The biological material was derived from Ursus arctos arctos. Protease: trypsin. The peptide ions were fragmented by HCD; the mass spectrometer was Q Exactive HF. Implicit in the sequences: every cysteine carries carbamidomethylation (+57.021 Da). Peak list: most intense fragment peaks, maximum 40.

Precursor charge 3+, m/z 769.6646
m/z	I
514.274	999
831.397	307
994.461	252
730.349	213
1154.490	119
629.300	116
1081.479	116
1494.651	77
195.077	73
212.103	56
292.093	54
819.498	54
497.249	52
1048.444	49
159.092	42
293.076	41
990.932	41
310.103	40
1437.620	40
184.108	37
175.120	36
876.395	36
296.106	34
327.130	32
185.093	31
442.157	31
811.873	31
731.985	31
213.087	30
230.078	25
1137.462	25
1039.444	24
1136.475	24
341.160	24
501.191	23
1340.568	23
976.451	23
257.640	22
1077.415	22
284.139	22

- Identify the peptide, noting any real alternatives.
  NPDNDEKGPWCYTTDPNQR 99%

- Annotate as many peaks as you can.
  175.120: y1; 514.274: y4; 257.640: y4++; 629.300: y5; 730.349: y6; 831.397: y7; 994.461: y8; 1154.490: y9; 1340.568: y10; 1437.620: y11; 1494.651: y12; 811.873: y13++; 876.395: y14++; 990.932: y16++; 1048.444: y17++; 212.103: b2; 327.130: b3; 497.249: y4-NH3; 976.451: y8-H2O; 1137.462: y9-NH3; 1039.444: y17-H2O++; 195.077: b2-NH3; 310.103: b3-NH3; 1136.475: b10-NH3; 184.108: a2; 185.093: int. PD-CO; 213.087: int. PD; 230.078: int. DN; 284.139: int. PW; 341.160: int. GPW; 442.157: int. PDND; 501.191: int. GPWC; 159.092: W immonium

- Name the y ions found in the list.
  y1, y4, y5, y6, y7, y8, y9, y10, y11, y12, y13, y14, y16 and y17.

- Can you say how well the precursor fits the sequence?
  The mass error is +2.7 ppm, as the calculated m/z is 769.6626.

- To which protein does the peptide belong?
  Plasminogen (PLG, A0A452QNT0, Ursus americanus), residues 154 to 172 (other genes whose proteins hold it: 1).

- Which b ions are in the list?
  b2 and b3.